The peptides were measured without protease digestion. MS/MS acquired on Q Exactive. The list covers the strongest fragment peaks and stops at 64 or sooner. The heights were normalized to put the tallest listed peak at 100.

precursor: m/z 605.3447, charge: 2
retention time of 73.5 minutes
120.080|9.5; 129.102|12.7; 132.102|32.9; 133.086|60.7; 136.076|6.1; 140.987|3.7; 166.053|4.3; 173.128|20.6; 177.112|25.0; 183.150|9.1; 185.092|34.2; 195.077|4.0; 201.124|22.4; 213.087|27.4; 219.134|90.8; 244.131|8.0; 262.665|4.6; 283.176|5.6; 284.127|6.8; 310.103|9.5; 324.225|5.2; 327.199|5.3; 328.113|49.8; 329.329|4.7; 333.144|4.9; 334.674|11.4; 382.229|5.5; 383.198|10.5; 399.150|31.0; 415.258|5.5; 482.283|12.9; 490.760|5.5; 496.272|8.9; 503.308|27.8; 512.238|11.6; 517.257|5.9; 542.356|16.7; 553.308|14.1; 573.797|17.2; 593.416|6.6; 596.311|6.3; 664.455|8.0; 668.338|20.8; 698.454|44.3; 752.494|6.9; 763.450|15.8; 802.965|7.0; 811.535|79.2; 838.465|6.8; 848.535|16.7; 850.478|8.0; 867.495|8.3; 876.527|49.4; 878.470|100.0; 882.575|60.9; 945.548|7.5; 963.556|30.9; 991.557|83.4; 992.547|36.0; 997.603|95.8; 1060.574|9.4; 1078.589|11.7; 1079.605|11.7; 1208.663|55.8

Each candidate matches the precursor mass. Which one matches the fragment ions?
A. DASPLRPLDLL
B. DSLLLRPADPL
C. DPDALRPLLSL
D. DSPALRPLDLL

Answer C: DPDALRPLLSL. Totals of matched b and y ions: 3 for A, 2 for B, 17 for C and 3 for D.

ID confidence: 0.99
Annotated peaks: 878.470 is b8 | 997.603 is y9 | 219.134 is y2 | 991.557 is b9 | 811.535 is y7 | 882.575 is y8 | 328.113 is b3 | 698.454 is y6 | 185.092 is a2 | 132.102 is y1 | 399.150 is b4 | 963.556 is a9 | 213.087 is b2 | 201.124 is y2-H2O | 668.338 is b6 | 542.356 is y5 | 553.308 is internal PDALR | 1078.589 is b10 | 512.238 is b5 | 334.674 is b6 2+ | 383.198 is b7 2+ | 310.103 is b3-H2O | 1060.574 is b10-H2O | 850.478 is a8 | 324.225 is internal PLL | 195.077 is b2-H2O